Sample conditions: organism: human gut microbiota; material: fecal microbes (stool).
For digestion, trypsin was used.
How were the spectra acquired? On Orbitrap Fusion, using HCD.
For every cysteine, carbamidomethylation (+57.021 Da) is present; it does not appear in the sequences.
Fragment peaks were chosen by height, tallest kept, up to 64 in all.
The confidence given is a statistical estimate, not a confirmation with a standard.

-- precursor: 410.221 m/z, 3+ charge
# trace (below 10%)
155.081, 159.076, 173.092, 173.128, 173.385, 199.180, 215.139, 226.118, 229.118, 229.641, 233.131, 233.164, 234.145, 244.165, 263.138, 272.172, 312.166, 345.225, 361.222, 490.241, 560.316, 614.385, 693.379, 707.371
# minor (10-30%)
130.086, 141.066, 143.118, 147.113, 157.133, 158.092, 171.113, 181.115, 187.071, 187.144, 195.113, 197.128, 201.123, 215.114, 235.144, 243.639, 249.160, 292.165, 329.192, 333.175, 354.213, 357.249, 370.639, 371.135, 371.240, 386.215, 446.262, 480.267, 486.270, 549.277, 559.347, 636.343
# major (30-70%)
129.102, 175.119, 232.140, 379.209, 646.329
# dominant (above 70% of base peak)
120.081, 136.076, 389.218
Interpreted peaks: 389.218 = b_4 | 136.076 = Y immonium | 646.329 = y_6 | 175.119 = y_1 | 232.140 = y_2 | 292.165 = b_3 | 386.215 = y_4 | 549.277 = y_5 | 195.113 = b_2 | 158.092 = y_1-NH3 | 486.270 = b_5 | 215.114 = y_2-NH3 | 329.192 = y_3 | 312.166 = y_3-NH3 | 361.222 = a_4
Proposed sequence: PPPPPPPYGPGR (near certain)
PTMs: none | Elemental formula: C59H85N15O14 | Calculated mass: 1227.6400 Da | Intensity explained: 41% | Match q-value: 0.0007 | Measured neutral mass: 1227.641 Da | Cleavage: one end was not made by the enzyme